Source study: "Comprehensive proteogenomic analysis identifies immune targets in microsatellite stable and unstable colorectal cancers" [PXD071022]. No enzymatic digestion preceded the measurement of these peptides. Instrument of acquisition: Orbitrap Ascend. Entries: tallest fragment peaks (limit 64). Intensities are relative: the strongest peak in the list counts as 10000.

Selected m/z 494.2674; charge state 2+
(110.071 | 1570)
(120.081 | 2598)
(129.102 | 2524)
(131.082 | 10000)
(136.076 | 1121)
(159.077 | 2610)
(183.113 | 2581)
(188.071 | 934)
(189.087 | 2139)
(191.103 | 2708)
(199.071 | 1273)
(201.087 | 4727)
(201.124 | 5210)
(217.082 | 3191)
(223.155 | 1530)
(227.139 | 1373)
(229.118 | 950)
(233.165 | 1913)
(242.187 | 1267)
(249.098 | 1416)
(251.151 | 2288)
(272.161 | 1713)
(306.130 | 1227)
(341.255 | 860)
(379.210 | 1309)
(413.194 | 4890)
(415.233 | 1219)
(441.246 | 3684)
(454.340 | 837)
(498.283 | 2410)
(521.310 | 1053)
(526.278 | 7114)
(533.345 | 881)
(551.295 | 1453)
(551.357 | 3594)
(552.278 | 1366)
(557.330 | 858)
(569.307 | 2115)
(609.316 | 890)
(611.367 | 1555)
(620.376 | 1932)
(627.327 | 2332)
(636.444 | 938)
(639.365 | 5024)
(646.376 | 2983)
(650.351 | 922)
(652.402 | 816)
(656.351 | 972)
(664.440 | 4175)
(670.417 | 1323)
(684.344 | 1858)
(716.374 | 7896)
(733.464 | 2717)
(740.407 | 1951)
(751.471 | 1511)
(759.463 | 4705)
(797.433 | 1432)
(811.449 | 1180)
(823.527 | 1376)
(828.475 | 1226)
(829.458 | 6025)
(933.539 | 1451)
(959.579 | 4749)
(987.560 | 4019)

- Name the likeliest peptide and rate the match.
  SALFQHITA
Assignment confidence: near certain

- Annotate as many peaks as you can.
  Imm-H at 110.071; Imm-F at 120.081; a2 at 131.082; b2 at 159.077; y2 at 191.103; b3 at 272.161; int QHI at 379.210; int FQH at 413.194; y7 2+ at 415.233; y4 at 441.246; int LFQH at 526.278; y5-H2O at 551.295; y5-NH3 at 552.278; y5 at 569.307; a6 at 656.351; b6 at 684.344; y6 at 716.374; b7 at 797.433; y7-H2O at 811.449; y7 at 829.458

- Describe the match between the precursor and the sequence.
  Computed m/z 494.2665, giving +1.7 ppm error.